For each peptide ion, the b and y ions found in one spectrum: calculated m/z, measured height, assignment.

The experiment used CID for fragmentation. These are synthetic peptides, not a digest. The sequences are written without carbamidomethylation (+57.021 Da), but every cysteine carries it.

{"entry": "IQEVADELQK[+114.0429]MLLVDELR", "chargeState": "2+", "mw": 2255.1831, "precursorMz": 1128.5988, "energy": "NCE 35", "ms2": [[371.193, 4.0, "b3"], [417.246, 27.0, "y3"], [470.261, 5.0, "b4"], [532.273, 83.0, "y4"], [541.298, 4.0, "b5"], [631.341, 67.0, "y5"], [656.325, 9.0, "b6"], [744.425, 100.0, "y6"], [785.368, 11.0, "b7"], [800.940, 2.0, "y12++"], [857.509, 65.0, "y7"], [858.453, 20.0, "y13++"], [862.966, 1.0, "b14++"], [893.972, 5.0, "y14++"], [898.452, 15.0, "b8"], [920.480, 1.0, "b15++"], [943.506, 12.0, "y15++"], [988.550, 77.0, "y8"], [1008.028, 24.0, "y16++"], [1026.510, 21.0, "b9"], [1041.543, 2.0, "b17++"], [1072.057, 26.0, "y17++"], [1230.688, 57.0, "y9"], [1268.648, 27.0, "b10"], [1358.746, 46.0, "y10"], [1399.689, 19.0, "b11"], [1471.830, 37.0, "y11"], [1512.773, 34.0, "b12"], [1600.873, 32.0, "y12"], [1625.857, 40.0, "b13"], [1715.900, 28.0, "y13"], [1724.925, 62.0, "b14"], [1786.937, 32.0, "y14"], [1839.952, 11.0, "b15"], [1886.005, 5.0, "y15"], [1968.995, 5.0, "b16"]]}

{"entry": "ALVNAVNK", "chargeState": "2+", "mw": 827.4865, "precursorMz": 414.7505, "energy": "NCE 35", "ms2": [[147.113, 2.0, "y1"], [185.128, 38.0, "b2"], [261.156, 6.0, "y2"], [284.197, 11.0, "b3"], [322.690, 14.0, "y6++"], [360.224, 8.0, "y3"], [379.232, 6.0, "y7++"], [398.240, 4.0, "b4"], [431.261, 6.0, "y4"], [469.277, 6.0, "b5"], [545.304, 36.0, "y5"], [568.345, 6.0, "b6"], [644.373, 100.0, "y6"], [682.388, 3.0, "b7"], [757.457, 1.0, "y7"]]}

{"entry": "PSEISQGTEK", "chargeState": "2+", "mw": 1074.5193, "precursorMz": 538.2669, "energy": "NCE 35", "ms2": [[185.092, 16.0, "b2"], [276.155, 5.0, "y2"], [314.135, 33.0, "b3"], [377.203, 4.0, "y3"], [427.219, 32.0, "b4"], [434.225, 24.0, "y4"], [446.225, 2.0, "y8++"], [489.741, 6.0, "y9++"], [514.251, 12.0, "b5"], [562.283, 14.0, "y5"], [642.309, 8.0, "b6"], [649.315, 100.0, "y6"], [699.331, 2.0, "b7"], [762.399, 54.0, "y7"], [800.378, 4.0, "b8"], [891.442, 60.0, "y8"], [929.421, 11.0, "b9"], [978.474, 49.0, "y9"]]}

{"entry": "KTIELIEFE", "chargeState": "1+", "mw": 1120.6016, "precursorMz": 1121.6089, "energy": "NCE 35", "ms2": [[472.277, 4.0, "b4"], [585.361, 15.0, "b5"], [698.445, 50.0, "b6"], [779.382, 2.0, "y6"], [827.487, 58.0, "b7"], [892.466, 1.0, "y7"], [974.556, 100.0, "b8"]]}

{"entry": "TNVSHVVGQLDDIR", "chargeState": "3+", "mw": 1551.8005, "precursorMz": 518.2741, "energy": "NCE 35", "ms2": [[175.119, 4.0, "y1"], [216.098, 18.0, "b2"], [270.132, 1.0, "b5++"], [288.203, 77.0, "y2"], [315.166, 5.0, "b3"], [316.174, 7.0, "y5++"], [319.666, 2.0, "b6++"], [369.201, 7.0, "b7++"], [380.203, 6.0, "y6++"], [397.711, 3.0, "b8++"], [403.230, 13.0, "y3"], [408.714, 8.0, "y7++"], [458.248, 3.0, "y8++"], [461.741, 23.0, "b9++"], [507.783, 17.0, "y9++"], [539.257, 2.0, "b5"], [576.312, 10.0, "y10++"], [619.828, 46.0, "y11++"], [631.341, 38.0, "y5"], [633.310, 42.0, "b12++"], [638.326, 10.0, "b6"], [669.362, 100.0, "y12++"], [689.852, 2.0, "b13++"], [726.384, 9.0, "y13++"], [737.394, 20.0, "b7"], [759.400, 4.0, "y6"], [794.416, 5.0, "b8"], [816.421, 23.0, "y7"], [915.489, 3.0, "y8"], [922.474, 11.0, "b9"]]}

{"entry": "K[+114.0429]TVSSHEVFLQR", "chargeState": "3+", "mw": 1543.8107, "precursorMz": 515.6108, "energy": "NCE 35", "ms2": [[175.119, 13.0, "y1"], [282.169, 3.0, "y4++"], [303.178, 14.0, "y2"], [309.166, 3.0, "b5++"], [331.703, 1.0, "y5++"], [344.193, 13.0, "b2"], [377.696, 29.0, "b6++"], [396.224, 2.0, "y6++"], [416.262, 29.0, "y3"], [442.217, 99.0, "b7++"], [443.261, 22.0, "b3"], [464.754, 26.0, "y7++"], [491.751, 74.0, "b8++"], [508.270, 7.0, "y8++"], [530.293, 6.0, "b4"], [551.786, 50.0, "y9++"], [563.330, 92.0, "y4"], [565.285, 23.0, "b9++"], [601.320, 100.0, "y10++"], [617.325, 10.0, "b5"], [621.828, 14.0, "b10++"], [651.844, 65.0, "y11++"], [662.398, 81.0, "y5"], [685.857, 2.0, "b11++"], [754.384, 9.0, "b6"], [791.441, 50.0, "y6"], [883.427, 4.0, "b7"], [1015.532, 1.0, "y8"]]}

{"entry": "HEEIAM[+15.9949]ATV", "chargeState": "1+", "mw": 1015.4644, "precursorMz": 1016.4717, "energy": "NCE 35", "ms2": [[396.151, 10.0, "b3"], [437.206, 2.0, "y4"], [508.244, 3.0, "y5"], [509.235, 35.0, "b4"], [580.273, 32.0, "b5"], [621.328, 6.0, "y6"], [727.308, 45.0, "b6"], [750.370, 7.0, "y7"], [798.345, 100.0, "b7"], [879.413, 4.0, "y8"], [899.393, 83.0, "b8"]]}

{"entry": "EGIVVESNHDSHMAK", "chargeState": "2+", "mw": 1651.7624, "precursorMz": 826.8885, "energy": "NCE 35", "ms2": [[300.155, 10.0, "b3"], [349.190, 10.0, "y3"], [399.224, 10.0, "b4"], [470.209, 7.0, "y8++"], [483.238, 3.0, "b9++"], [486.249, 10.0, "y4"], [498.292, 8.0, "b5"], [513.725, 5.0, "y9++"], [573.281, 46.0, "y5"], [578.246, 6.0, "y10++"], [627.780, 40.0, "y11++"], [652.797, 30.0, "b12++"], [677.314, 53.0, "y12++"], [688.308, 24.0, "y6"], [714.367, 2.0, "b7"], [718.317, 26.0, "b13++"], [733.856, 10.0, "y13++"], [753.836, 83.0, "b14++"], [762.367, 36.0, "y14++"], [939.410, 28.0, "y8"], [965.469, 12.0, "b9"], [1026.442, 80.0, "y9"], [1080.496, 40.0, "b10"], [1155.485, 100.0, "y10"], [1167.528, 10.0, "b11"], [1254.553, 63.0, "y11"], [1304.587, 16.0, "b12"], [1353.622, 12.0, "y12"], [1435.627, 16.0, "b13"], [1506.664, 4.0, "b14"]]}

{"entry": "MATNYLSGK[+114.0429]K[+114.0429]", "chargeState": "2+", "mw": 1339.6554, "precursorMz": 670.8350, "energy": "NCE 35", "ms2": [[203.085, 2.0, "b2"], [261.156, 31.0, "y1"], [304.133, 5.0, "b3"], [418.175, 4.0, "b4"], [503.294, 18.0, "y2"], [519.272, 4.0, "y7++"], [560.315, 56.0, "y3"], [569.796, 54.0, "y8++"], [581.239, 27.0, "b5"], [605.315, 22.0, "y9++"], [647.347, 100.0, "y4"], [694.323, 17.0, "b6"], [760.431, 74.0, "y5"], [781.355, 7.0, "b7"], [838.376, 2.0, "b8"], [923.495, 28.0, "y6"], [1037.537, 17.0, "y7"], [1080.514, 46.0, "b9"], [1138.585, 12.0, "y8"], [1209.622, 1.0, "y9"]]}

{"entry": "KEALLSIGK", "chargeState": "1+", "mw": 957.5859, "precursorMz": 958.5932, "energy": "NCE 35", "ms2": [[317.218, 1.0, "y3"], [329.182, 2.0, "b3"], [404.250, 10.0, "y4"], [442.266, 5.0, "b4"], [517.334, 11.0, "y5"], [555.350, 31.0, "b5"], [630.419, 8.0, "y6"], [642.382, 22.0, "b6"], [701.456, 27.0, "y7"], [755.466, 100.0, "b7"], [812.488, 30.0, "b8"], [830.498, 56.0, "y8"]]}